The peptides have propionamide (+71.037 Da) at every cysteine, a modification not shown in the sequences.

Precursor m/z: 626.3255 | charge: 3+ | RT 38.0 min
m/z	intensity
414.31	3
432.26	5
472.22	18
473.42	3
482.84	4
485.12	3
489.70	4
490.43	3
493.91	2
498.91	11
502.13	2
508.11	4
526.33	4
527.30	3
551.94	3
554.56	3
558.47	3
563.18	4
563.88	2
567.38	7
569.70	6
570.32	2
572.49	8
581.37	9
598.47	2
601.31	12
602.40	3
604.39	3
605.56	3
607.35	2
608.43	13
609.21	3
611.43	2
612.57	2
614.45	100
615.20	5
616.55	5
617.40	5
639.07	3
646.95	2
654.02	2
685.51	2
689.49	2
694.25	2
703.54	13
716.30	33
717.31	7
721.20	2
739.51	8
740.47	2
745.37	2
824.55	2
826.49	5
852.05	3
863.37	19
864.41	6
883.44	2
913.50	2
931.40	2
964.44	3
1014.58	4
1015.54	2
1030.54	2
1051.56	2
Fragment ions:
ion	m/z
y4	472.22
y4 iso1	473.42
y8^2+	482.84
b10-18^2+	498.91
y9^2+	526.33
y10^2+	569.70
b11^2+	581.37
y5	601.31
y5 iso1	602.40
b6-18	608.43
b13^2+	703.54
y6	716.30
y6 iso1	717.31
b7	739.51
b8	826.49
y7	863.37
y7 iso1	864.41
b9	913.50
y8	964.44
b10	1014.58
b10 iso1	1015.54
y9	1051.56
Plausible peptides:
  LVKGEVISSTFDEPAER (prob. 99%)
Mods: none | Theoretical neutral mass: 1875.9578 Da | Bond coverage: 7 of 16 | Observed mass: 1875.955 Da

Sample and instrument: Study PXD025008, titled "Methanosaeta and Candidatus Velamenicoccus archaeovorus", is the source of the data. Conditions of this sample: run type: fraction series; organism: Methanosaeta and Candidatus Velamenicoccus archaeovorus (enrichment culture); material: cells; medium: methanogenic medium with limonene as carbon source; fraction: gel slice 02. Enzymatic digestion was performed using trypsin. Mass spectrometer LTQ Orbitrap Velos, fragmentation CID. Fragment tolerance: 0.5 m/z.